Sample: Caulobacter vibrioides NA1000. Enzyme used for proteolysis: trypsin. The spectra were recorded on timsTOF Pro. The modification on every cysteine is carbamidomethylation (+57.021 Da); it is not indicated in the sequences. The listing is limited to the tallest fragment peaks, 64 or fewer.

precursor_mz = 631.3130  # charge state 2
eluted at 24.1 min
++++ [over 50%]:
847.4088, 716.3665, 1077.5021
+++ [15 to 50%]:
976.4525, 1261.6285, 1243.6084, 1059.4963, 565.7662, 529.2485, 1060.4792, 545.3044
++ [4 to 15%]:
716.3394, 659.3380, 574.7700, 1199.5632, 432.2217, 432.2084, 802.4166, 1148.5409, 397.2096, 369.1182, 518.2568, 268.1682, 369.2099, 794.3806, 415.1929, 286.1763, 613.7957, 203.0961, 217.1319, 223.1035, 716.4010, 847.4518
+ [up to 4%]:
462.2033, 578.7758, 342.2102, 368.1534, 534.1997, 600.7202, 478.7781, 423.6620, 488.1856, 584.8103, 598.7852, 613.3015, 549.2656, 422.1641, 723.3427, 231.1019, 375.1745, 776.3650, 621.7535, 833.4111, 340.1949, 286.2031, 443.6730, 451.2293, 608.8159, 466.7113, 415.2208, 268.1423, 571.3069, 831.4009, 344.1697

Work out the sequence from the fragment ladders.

Neutral mass 1260.611 Da (precursor m/z 631.3130, 2+).

y series from the C-terminal end, starting value H2O + H+ (19.018):
y 432.2217: +413.2039 = residues left unassigned
y 545.3044: +113.0827 = L/I
y 659.3380: +114.0336 = N
y 716.3665: +57.0285 = G
y 847.4088: +131.0423 = M
y 976.4525: +129.0437 = E
y 1077.5021: +101.0496 = T
y 1148.5409: +71.0388 = A
Step from the last y ion to MH+: 113.08 = L/I

b series read N-terminus first; origin at a proton (1.007):
b 286.1763: +285.1690 = residues left unassigned
b 415.2208: +129.0445 = E

Putting the steps together: LATEMGNL{413.2039}. This is not a full sequence. Leu and Ile weigh the same, so both are written L.

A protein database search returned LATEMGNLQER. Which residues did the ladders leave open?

QER accounts for the 413.2039 gap (calc. 413.202).
The peptide's calculated mass is 1260.613 Da.

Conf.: very strong
Peak assignments:
268.1682 → b(3)-H2O
286.1763 → b(3)
397.2096 → b(4)-H2O
415.1929 → y(3)-NH3
415.2208 → b(4)
432.2217 → y(3)
545.3044 → y(4)
565.7662 → y(10)-H2O++
574.7700 → y(10)++
659.3380 → y(5)
716.3665 → y(6)
847.4088 → y(7)
976.4525 → y(8)
1059.4963 → y(9)-H2O
1060.4792 → y(9)-NH3
1077.5021 → y(9)
1148.5409 → y(10)
1261.6285 → precursor